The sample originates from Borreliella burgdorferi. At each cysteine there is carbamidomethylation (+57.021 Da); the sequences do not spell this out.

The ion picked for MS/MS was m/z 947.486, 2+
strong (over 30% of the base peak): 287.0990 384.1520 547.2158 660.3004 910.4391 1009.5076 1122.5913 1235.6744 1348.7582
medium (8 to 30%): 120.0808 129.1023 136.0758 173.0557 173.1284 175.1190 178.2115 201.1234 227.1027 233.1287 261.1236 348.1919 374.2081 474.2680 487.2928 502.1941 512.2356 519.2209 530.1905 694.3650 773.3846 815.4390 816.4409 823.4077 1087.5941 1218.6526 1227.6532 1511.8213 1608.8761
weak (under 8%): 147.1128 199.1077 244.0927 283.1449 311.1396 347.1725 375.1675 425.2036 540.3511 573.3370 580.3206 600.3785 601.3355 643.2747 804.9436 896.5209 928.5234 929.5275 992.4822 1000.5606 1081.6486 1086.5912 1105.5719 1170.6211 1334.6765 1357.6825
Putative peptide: [Acetyl]-ENPYLLIVSENGYGKR (confidence 0.99)
Modifications: acetylation on the N-terminus; Calculated monoisotopic mass: 1892.9632 Da; Share of listed intensity explained: 55%; Bonds covered: 11 of 15; Precursor neutral mass: 1892.957 Da; Order taken from the database: E1-N2, G12-K15
Labelled peaks:
| m/z | ion |
|---|---|
| 136.0758 | Y immonium |
| 175.1190 | y1 |
| 233.1287 | internal PY-CO |
| 244.0927 | internal EN |
| 261.1236 | internal PY |
| 374.2081 | internal PYL |
| 375.1675 | internal NPY |
| 487.2928 | internal PYLL |
| 580.3206 | y5 |
| 600.3785 | internal PYLLI |
| 694.3650 | y6 |
| 804.9436 | y14^2+ |
| 823.4077 | y7 |
| 910.4391 | y8 |
| 992.4822 | y9-NH3 |
| 1009.5076 | y9 |
| 1105.5719 | y10-NH3 |
| 1122.5913 | y10 |
| 1218.6526 | y11-NH3 |
| 1235.6744 | y11 |
| 1348.7582 | y12 |
| 1511.8213 | y13 |
| 1608.8761 | y14 |